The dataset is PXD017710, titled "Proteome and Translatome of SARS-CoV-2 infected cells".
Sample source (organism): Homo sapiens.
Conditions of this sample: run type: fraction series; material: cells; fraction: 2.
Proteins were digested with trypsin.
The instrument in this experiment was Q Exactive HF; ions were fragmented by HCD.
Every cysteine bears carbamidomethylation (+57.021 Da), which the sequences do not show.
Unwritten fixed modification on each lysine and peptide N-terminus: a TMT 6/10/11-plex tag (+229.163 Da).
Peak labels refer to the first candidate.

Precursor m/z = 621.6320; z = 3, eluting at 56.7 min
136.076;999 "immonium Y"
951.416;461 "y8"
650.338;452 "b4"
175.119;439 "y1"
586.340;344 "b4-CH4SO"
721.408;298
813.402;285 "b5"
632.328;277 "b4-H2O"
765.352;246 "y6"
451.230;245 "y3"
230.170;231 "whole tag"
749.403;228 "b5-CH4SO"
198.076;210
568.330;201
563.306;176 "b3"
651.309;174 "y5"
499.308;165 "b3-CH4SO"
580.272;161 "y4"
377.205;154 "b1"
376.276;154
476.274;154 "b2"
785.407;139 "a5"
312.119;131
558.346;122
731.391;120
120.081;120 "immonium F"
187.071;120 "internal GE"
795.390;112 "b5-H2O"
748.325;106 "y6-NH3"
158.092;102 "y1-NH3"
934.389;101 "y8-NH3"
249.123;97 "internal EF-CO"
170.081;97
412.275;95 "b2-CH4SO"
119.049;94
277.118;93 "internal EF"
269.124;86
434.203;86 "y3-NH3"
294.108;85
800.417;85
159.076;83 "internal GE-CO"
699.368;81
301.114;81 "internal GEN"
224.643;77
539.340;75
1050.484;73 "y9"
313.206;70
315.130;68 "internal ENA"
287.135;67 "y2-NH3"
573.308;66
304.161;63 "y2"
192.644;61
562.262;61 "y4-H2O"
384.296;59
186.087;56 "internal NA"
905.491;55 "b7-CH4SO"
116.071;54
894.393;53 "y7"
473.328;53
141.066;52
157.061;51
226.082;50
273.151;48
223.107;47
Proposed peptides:
1) M(ox)VSSYVGENAEFER	0.99
Mods: oxidation on M1; Formula: C77[13C]4H124N19[15N]O28S; Monoisotopic mass: 1861.8719 Da; Bond coverage: 13 of 13; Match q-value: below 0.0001; Species: Homo sapiens